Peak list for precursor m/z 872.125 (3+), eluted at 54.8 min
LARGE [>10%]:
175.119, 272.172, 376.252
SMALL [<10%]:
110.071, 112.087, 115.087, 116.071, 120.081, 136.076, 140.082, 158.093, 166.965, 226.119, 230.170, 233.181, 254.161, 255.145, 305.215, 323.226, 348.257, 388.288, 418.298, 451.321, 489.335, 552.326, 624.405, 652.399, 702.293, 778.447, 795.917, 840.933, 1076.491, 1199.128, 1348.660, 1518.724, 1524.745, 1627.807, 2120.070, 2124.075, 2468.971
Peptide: [TMTpro]-ALYPGALGRPPPM[Oxidation]PPMNFDPR
Probability: 55%
Other contenders: [TMTpro]-ALYPGALGRPPPMPPM[Oxidation]NFDPR, 35%
The site of the modification is ambiguous.
From protein: Protein PRRC2A (PRRC2A, P48634)
Observed mass: 2613.353 Da
Explained peaks for the first candidate:
imm R-NH3 112.087
imm F 120.081
imm Y 136.076
y1-NH3 158.093
y1 175.119
internal-PGA 226.119
y2-H2O 254.161
y2-NH3 255.145
y2 272.172
tag ion 305.215
a1 348.257
b1 376.252
b2 489.335
internal-PGALGR 552.326
a3 624.405
b3 652.399
internal-PPMNFD 702.293

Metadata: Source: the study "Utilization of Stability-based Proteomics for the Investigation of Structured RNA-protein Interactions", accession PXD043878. The sample was prepared from Homo sapiens. Conditions of this sample: strain: LNCaP; material: nuclear lysate. Enzyme: trypsin. Precursors were fragmented using HCD; instrument: Orbitrap Exploris 480.